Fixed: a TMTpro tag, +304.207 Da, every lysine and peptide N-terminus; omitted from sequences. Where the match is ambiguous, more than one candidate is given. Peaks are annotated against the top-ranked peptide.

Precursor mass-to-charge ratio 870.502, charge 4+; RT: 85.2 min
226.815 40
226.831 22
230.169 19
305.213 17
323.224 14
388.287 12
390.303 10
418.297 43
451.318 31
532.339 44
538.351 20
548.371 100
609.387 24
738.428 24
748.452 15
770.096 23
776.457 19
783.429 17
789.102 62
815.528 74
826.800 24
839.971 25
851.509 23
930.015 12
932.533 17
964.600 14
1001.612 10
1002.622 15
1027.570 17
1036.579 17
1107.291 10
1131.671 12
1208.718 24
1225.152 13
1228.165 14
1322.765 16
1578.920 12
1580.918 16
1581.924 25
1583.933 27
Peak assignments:
305.213,intact tag
390.303,a1
418.297,b1
451.318,y1
548.371,y2
770.096,b15³⁺
789.102,b16³⁺
815.528,y5
826.800,b17³⁺
1001.612,y6
1027.570,b13-H2O²⁺
1036.579,b13²⁺
Suggested sequence: LQTETTNKADFLTVHGLWPGLPK, 90%
Mods: only the fixed ones
Elemental formula: C142[13C]21H259N33[15N]6O43
Calculated mass: 3477.9806 Da
Intensity explained: 44%
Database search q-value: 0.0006
Order taken from the database: Q2-T13, V14-H15, P19-L21

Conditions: Protein cleavage by trypsin. Data were collected on Orbitrap Fusion Lumos.